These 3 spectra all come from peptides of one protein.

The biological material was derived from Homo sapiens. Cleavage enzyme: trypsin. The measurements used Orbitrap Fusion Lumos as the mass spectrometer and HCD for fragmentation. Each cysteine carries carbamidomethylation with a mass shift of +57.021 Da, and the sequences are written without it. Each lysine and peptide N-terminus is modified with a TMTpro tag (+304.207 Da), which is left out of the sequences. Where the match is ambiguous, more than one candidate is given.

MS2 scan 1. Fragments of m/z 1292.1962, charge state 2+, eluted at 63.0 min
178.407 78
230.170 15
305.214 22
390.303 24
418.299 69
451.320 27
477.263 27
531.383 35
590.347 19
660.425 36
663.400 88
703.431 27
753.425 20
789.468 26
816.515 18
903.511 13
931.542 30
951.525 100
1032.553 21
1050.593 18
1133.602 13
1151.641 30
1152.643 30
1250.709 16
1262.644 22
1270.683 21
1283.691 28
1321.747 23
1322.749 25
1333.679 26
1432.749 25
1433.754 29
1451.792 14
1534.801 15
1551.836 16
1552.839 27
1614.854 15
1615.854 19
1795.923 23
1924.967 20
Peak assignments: 305.214 intact tag; 390.303 a1; 418.299 b1; 531.383 b2; 660.425 b3; 753.425 y7; 789.468 b4; 903.511 b5; 951.525 y9; 1032.553 b6; 1050.593 y10; 1133.602 b7; 1151.641 y11; 1152.643 y11 isotope; 1250.709 y12; 1262.644 b8; 1283.691 prec-NH3^2+; 1321.747 y13; 1322.749 y13 isotope; 1333.679 b9; 1432.749 b10; 1433.754 y14-NH3; 1534.801 y15-NH3; 1551.836 y15; 1552.839 y15 isotope; 1614.854 b12-H2O; 1615.854 b12-H2O isotope
Rank 1: LLEENETEAVTVPTPSPTPVR
Posterior probability: 0.99

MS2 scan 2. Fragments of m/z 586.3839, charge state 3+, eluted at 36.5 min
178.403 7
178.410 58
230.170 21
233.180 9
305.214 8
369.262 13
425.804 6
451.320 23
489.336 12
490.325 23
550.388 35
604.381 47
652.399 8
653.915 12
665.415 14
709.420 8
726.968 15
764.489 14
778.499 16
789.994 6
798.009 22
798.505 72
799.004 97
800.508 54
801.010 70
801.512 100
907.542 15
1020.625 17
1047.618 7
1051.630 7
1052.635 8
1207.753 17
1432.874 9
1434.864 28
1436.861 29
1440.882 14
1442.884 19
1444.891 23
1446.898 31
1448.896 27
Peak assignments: 305.214 intact tag; 369.262 b1^2+; 425.804 b2^2+; 451.320 y1; 490.325 b3^2+; 550.388 y2; 604.381 b5^2+; 653.915 b6^2+; 665.415 y3; 778.499 y4; 907.542 y5; 1020.625 y6; 1207.753 b5
Rank 1: KIELDVK
Posterior probability: 0.99

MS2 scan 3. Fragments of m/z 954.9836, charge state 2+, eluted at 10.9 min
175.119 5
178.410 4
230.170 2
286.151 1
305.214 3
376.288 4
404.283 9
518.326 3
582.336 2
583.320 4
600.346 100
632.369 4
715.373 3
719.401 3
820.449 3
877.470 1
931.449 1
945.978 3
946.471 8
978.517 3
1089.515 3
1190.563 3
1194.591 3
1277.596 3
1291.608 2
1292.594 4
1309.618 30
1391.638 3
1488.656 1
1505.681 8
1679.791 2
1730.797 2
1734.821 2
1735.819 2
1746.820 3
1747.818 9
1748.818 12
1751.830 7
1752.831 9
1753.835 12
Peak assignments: 175.119 y1; 286.151 y2-NH3; 305.214 intact tag; 376.288 a1; 404.283 b1; 518.326 b2; 582.336 y5-H2O; 583.320 y5-NH3; 600.346 y5; 632.369 b3; 715.373 y6; 719.401 b4; 820.449 b5; 877.470 b6; 931.449 y8; 945.978 prec-H2O^2+; 946.471 prec-NH3^2+; 978.517 b7; 1089.515 y10; 1190.563 y11; 1194.591 b9; 1277.596 y12; 1291.608 b10-H2O; 1292.594 b10-NH3; 1309.618 b10; 1391.638 y13; 1488.656 y14-NH3; 1505.681 y14
Rank 1: VNNSTGTSEDPSLQR
Posterior probability: 0.99

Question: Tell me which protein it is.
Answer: BAR/IMD domain-containing adapter protein 2-like 1 (BAIAP2L1, Q9UHR4).

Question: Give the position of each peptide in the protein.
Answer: KIELDVK (107-113), VNNSTGTSEDPSLQR (314-328), LLEENETEAVTVPTPSPTPVR (399-419).

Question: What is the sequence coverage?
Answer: Of 511 residues, they cover 43 (8%).